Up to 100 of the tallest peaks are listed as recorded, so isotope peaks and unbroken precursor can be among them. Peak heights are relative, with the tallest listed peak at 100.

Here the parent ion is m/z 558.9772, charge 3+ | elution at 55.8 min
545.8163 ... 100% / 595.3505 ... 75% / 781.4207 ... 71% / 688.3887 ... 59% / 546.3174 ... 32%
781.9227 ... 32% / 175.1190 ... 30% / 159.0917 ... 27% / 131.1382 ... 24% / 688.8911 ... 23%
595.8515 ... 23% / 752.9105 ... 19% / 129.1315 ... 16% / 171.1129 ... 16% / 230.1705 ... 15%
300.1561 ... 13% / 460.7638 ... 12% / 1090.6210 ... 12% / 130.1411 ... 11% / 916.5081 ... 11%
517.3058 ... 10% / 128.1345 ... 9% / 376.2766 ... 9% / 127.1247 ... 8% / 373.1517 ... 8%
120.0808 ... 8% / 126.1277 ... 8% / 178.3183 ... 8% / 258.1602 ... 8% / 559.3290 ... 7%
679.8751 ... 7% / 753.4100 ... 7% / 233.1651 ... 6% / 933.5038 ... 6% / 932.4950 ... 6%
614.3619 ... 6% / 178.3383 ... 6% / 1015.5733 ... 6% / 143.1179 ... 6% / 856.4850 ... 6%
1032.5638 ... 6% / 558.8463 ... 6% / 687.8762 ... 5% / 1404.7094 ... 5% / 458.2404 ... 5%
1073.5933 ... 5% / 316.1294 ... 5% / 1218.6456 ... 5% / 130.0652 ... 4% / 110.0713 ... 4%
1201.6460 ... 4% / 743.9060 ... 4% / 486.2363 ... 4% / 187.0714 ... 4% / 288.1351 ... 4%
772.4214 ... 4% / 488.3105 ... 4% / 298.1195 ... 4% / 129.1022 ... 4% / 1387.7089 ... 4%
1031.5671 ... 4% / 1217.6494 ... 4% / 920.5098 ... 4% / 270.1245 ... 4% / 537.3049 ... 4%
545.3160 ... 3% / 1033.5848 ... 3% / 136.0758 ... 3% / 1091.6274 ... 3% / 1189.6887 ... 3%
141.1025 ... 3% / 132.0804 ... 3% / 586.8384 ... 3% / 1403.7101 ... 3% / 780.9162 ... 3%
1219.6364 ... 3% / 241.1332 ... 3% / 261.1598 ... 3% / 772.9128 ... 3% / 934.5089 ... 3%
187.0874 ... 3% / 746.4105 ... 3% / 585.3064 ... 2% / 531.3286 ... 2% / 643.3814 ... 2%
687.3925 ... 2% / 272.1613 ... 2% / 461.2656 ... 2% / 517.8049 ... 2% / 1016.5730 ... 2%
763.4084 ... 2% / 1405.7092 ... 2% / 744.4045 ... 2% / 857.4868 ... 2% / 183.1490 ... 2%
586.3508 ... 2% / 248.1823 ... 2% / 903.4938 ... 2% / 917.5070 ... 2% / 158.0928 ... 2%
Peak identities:
- 175.1190: y1+ +R
- 920.5098: y5+
- 460.7638: y5++
- 517.3058: y6++ +L
- 1090.6210: y7+ +G
- 545.8163: y7++
- 1189.6887: y8+ +V
- 595.3505: y8++
- 688.3887: y9++ +W
- 752.9105: y10++ +E
- 781.4207: y11++ +G
- 171.1129: b2+ +LG
- 300.1561: b3+ +E
- 486.2363: b4+ +W
- 585.3064: b5+ +V
- 158.0928: y1-NH3+
- 903.4938: y5-NH3+
- 1073.5933: y7-NH3+
- 537.3049: y7-NH3++
- 586.3508: y8-H2O++
- 586.8384: y8-NH3++
- 679.8751: y9-NH3++
- 743.9060: y10-H2O++
- 772.4214: y11-H2O++
- 772.9128: y11-NH3++
- 143.1179: a2+
- 272.1613: a3+
- 458.2404: a4+
- 187.0714: internal GE
- 288.1351: internal EW-CO
- 298.1195: internal EW-H2O
- 316.1294: internal EW
- 373.1517: internal GEW
- 746.4105: internal C[Carbamidomethyl]K[TMT6plex]ID
- 159.0917: imm. W
- 230.1705: cleaved tag
- 126.1277: reporter ion
- 127.1247: reporter ion
- 128.1345: reporter ion
- 129.1315: reporter ion
- 130.1411: reporter ion
- 131.1382: reporter ion
- 461.2656: y5++ isotope
- 517.8049: y6++ isotope
- 546.3174: y7++ isotope
- 595.8515: y8++ isotope
- 688.8911: y9++ isotope
- 744.4045: y10-H2O++ isotope
- 753.4100: y10++ isotope
- 781.9227: y11++ isotope
- 1091.6274: y7+ isotope
Interpretation: LGEWVGLC[Carbamidomethyl]K[TMT6plex]IDR (confidence 0.99)
Precursor error: -1.7 ppm; Source protein: Small ribosomal subunit protein eS12 (RPS12, P25398); Location: 85-96; Measured neutral mass: 1673.910 Da; Residues whose order the peaks leave open: C8-D11

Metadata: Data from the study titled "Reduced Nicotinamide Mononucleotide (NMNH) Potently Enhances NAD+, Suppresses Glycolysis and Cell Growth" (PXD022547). The sample originates from Homo sapiens. The study tests whether reduced nicotinamide mononucleotide (NMNH) raises NAD+ and NADH more strongly than NMN and how it affects glycolysis, the TCA cycle and cell growth. Proteomics of human cultured cells treated with NMNH or control used TMT sixplex labelling, so each run holds a mix of conditions, apparently split into HPLC fractions. Conditions of this sample: material: cultured cells. Protein cleavage by trypsin. Recorded with HCD fragmentation (instrument: Orbitrap Fusion Lumos).